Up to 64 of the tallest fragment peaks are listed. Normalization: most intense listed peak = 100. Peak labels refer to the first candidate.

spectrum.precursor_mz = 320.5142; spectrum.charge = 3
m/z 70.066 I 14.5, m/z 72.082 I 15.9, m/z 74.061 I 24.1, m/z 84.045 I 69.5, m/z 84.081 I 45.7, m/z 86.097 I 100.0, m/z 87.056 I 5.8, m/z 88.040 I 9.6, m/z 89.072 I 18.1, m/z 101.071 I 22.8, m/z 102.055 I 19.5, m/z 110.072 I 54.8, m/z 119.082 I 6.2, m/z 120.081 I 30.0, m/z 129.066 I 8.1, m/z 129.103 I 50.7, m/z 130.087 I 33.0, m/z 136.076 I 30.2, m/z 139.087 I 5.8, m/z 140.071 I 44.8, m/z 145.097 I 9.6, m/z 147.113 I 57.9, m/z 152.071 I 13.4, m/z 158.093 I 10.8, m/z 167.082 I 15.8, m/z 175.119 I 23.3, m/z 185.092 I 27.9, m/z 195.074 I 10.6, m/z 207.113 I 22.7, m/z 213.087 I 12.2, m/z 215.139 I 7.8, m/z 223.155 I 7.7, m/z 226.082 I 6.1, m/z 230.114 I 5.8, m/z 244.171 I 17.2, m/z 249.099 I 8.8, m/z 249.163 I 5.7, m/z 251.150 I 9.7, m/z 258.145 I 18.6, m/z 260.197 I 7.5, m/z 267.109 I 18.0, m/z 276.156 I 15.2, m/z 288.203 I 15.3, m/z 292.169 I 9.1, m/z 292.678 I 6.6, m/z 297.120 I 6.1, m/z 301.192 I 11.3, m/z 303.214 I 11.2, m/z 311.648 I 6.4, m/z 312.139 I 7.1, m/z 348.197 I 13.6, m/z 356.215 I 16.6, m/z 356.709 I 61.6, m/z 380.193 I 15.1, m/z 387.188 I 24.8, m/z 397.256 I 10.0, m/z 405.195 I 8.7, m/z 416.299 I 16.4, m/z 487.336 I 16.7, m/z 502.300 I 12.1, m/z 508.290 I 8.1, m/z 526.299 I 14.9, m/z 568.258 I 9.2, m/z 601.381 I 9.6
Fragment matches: y1 +K at 147.113, y1(2+) at 74.061, y2 +R at 303.214, y3 +L at 416.299, y4 +A at 487.336, y4(2+) at 244.171, y5 +N at 601.381, y5(2+) at 301.192, y1-H2O at 129.103, y1-NH3 at 130.087, y5-NH3(2+) at 292.678, y6-NH3(2+) at 356.709, b2-H2O at 213.087, a1 at 102.055, imm E-H2O at 84.045, imm K-NH3 at 84.081, imm L/I at 86.097, imm N at 87.056, imm Q at 101.071
Best hit: ETQNALRK
Probability: 0.99
Modified residues: none
Molecular formula: C39H70N14O14
Precursor error: +1.2 ppm
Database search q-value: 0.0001
Source protein: Paramyosin (unc-15, P10567)
Position in protein: 763-770
Organism: Caenorhabditis elegans
Precursor neutral mass: 958.521 Da
Stretches of unproven order: E1-Q3

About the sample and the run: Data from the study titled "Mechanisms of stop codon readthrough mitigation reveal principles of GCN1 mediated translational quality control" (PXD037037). The study's record names Caenorhabditis elegans and Homo sapiens. Enzymatic digestion was performed using trypsin. The mass spectrometer used was Q Exactive HF, with HCD as the fragmentation method.